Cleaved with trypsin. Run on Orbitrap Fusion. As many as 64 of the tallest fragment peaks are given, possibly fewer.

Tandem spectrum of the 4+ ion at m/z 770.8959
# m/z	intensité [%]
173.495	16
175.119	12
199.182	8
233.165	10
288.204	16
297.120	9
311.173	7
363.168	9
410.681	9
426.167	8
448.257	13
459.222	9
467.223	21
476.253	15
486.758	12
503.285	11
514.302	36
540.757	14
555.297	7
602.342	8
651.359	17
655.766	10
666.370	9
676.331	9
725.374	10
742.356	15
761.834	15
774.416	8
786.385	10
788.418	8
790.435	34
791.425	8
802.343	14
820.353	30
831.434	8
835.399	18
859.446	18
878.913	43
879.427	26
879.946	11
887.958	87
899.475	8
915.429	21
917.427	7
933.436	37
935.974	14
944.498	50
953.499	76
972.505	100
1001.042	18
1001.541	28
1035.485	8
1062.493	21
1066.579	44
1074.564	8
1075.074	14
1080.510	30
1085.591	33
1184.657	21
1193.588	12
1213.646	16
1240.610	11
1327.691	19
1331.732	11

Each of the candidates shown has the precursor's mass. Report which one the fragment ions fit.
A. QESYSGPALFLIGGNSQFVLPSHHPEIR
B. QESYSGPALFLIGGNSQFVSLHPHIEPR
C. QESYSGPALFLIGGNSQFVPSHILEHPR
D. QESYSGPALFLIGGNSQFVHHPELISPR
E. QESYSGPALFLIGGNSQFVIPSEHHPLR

A, sequence QESYSGPALFLIGGNSQFVLPSHHPEIR. Number of matched b and y ions: 20 for A, 16 for B, 15 for C, 14 for D and 18 for E.

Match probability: 99%
Fragment ions: 175.119 = y1+ | 288.204 = y2+ | 363.168 = int(SQF) | 486.758 = y8++ | 514.302 = y4+ | 651.359 = y5+ | 666.370 = y11++ | 788.418 = y6+ | 802.343 = b8-H2O+ | 820.353 = b8+ | 859.446 = y15++ | 887.958 = y16++ | 915.429 = b9-H2O+ | 933.436 = b9+ | 944.498 = y17++ | 972.505 = y8+ | 1001.042 = y18++ | 1001.541 = y18++ iso1 | 1062.493 = b10-H2O+ | 1074.564 = y19++ | 1075.074 = y19++ iso1 | 1080.510 = b10+ | 1085.591 = y9+ | 1184.657 = y10+ | 1193.588 = b11+ | 1331.732 = y11+